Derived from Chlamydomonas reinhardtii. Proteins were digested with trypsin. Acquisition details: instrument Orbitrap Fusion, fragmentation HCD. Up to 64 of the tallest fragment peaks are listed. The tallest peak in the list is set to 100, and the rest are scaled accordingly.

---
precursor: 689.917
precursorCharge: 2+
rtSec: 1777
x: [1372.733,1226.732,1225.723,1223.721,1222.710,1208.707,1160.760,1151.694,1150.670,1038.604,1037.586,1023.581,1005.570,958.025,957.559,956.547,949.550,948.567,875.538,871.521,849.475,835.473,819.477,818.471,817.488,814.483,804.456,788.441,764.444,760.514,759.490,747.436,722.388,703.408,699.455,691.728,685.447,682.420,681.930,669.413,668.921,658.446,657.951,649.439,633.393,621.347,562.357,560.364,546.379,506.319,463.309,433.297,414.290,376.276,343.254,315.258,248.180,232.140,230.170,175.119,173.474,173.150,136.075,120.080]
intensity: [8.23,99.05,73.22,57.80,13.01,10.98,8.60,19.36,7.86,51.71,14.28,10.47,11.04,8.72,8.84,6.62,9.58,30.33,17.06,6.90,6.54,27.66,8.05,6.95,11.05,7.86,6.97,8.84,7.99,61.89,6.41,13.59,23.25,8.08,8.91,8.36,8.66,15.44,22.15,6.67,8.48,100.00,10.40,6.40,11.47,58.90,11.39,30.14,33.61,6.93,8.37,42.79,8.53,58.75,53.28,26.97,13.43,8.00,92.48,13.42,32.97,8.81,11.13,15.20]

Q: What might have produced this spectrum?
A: [TMT6plex]-LAFANAWK[TMT6plex]
How sure: very strong, 99%
Close rivals: n/a

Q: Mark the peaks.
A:
120.080 → F immonium
230.170 → intact tag
315.258 → a1
343.254 → b1
376.276 → y1
414.290 → b2
562.357 → y2
633.393 → y3
747.436 → y4
818.471 → y5

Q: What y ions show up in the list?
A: y1, y2, y3, y4 and y5.

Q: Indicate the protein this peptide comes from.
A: Flagellar associated protein (CHLRE_12g544450v5, A0A2K3D6N5), residues 350 to 357.